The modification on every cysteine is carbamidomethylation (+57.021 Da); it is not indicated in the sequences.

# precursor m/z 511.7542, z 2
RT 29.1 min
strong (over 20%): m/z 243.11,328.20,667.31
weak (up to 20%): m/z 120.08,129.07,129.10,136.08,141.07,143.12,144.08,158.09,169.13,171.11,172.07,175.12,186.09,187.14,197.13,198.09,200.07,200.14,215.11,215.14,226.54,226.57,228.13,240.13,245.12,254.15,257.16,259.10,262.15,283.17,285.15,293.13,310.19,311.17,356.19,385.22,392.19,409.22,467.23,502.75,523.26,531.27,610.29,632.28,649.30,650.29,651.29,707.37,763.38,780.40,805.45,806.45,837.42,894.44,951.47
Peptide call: AGGGIGSNFSR (99%)
Theoretical neutral mass: 1021.4941 Da
Error: -0.3 ppm
Matched intensity: 80%
Cleavages seen: 10 of 10
Taxon: Fervidobacterium changbaicum
Order taken from the database: none
What each peak is:
120.08  F immonium
129.07  b2
143.12  internal GI-CO
158.09  a3
171.11  internal GI
172.07  internal GGG
175.12  y1
186.09  b3
215.11  a4
228.13  internal GGI
243.11  b4
245.12  y2-NH3
259.10  internal GSN
262.15  y2
285.15  internal GGGI
328.20  a5
356.19  b5
392.19  y3-NH3
409.22  y3
467.23  y10-H2O^2+
502.75  p-H2O^2+
523.26  y4
610.29  y5
649.30  y6-H2O
650.29  y6-NH3
667.31  y6
763.38  y7-NH3
780.40  y7
837.42  y8
894.44  y9
951.47  y10

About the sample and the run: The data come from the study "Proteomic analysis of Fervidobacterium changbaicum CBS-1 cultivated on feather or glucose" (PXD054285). The sample was prepared from Fervidobacterium changbaicum. Sample details: strain: CBS-1; genome: CP026721. The peptides result from digestion with trypsin. The peptides were measured on Orbitrap Exploris 480.